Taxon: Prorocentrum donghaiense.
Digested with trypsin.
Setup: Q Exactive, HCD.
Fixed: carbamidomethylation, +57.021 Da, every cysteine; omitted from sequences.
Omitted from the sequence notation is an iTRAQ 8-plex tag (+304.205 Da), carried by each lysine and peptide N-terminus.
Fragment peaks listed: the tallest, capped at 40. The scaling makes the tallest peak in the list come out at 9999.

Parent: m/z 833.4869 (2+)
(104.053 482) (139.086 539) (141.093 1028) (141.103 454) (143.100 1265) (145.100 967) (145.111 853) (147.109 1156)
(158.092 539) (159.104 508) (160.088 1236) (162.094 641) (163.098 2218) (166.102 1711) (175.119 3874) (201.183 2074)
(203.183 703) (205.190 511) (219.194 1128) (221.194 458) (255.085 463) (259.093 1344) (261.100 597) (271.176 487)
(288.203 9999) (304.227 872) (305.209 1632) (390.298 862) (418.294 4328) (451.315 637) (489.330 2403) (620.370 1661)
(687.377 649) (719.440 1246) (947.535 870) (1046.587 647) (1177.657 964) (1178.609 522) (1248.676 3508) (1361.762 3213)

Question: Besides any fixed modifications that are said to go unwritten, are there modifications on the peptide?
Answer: No, none to report.

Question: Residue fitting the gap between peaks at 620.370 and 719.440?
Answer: Gap of 99.070 observed, consistent with residue mass 99.068 for valine (V).

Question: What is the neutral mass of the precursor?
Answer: 1664.959 Da; that is (m/z − 1.00728) times 2.

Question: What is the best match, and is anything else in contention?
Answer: IAMVLFGINDIR
Chance of being right: 0.99
Other possibilities: -

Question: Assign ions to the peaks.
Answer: 288.203 [y2], 418.294 [b1], 175.119 [y1], 1248.676 [y11], 1361.762 [b10-NH3], 489.330 [b2], 620.370 [b3], 305.209 [tag ion], 719.440 [b4], 1177.657 [y10], 947.535 [y8], 390.298 [a1], 687.377 [y6], 1046.587 [y9], 158.092 [y1-NH3], 271.176 [y2-NH3], 104.053 [immonium M]